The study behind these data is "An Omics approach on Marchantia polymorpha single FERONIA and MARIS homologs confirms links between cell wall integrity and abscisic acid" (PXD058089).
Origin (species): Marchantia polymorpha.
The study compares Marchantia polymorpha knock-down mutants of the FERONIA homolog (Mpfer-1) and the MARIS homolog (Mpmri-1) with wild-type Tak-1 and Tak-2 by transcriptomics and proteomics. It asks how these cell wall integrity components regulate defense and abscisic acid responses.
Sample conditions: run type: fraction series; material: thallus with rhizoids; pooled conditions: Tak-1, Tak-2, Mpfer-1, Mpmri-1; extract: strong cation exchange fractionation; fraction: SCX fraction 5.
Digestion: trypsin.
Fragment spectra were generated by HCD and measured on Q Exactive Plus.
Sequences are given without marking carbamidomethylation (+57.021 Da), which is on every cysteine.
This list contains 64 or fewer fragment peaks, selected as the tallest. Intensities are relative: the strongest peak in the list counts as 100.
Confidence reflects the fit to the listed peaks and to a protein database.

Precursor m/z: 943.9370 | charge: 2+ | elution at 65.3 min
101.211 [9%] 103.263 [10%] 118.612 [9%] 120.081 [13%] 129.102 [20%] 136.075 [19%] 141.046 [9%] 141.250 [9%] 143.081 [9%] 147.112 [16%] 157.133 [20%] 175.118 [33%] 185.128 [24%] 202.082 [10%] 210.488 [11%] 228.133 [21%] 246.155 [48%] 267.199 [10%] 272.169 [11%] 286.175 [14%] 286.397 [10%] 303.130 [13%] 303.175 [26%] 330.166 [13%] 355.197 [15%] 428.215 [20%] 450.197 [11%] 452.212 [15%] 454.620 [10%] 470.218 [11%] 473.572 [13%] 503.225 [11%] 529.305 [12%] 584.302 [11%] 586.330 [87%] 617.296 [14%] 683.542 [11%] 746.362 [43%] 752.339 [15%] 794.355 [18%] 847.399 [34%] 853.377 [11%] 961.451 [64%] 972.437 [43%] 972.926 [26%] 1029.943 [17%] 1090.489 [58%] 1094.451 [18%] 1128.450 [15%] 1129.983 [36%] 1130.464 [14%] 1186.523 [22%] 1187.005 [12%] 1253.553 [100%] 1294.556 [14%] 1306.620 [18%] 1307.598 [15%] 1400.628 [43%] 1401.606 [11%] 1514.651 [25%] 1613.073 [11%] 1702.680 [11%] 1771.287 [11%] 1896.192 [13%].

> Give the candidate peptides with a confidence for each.
1. ALTSNFYENTCPSVQR [firm]

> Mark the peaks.
175.12 is y1 | 303.18 is y2 | 586.33 is y5 | 746.36 is y6 | 847.40 is y7 | 961.45 is y8 | 1090.49 is y9 | 1253.55 is y10 | 1400.63 is y11 | 1514.65 is y12 | 185.13 is b2 | 286.18 is b3 | 355.20 is b4-18 | 470.22 is b5-17 | 617.30 is b6-17 | 157.13 is a2 | 202.08 is internal SN | 228.13 is internal VQ | 303.13 is internal TSN | 450.20 is internal TSNF | 120.08 is immonium F | 136.08 is immonium Y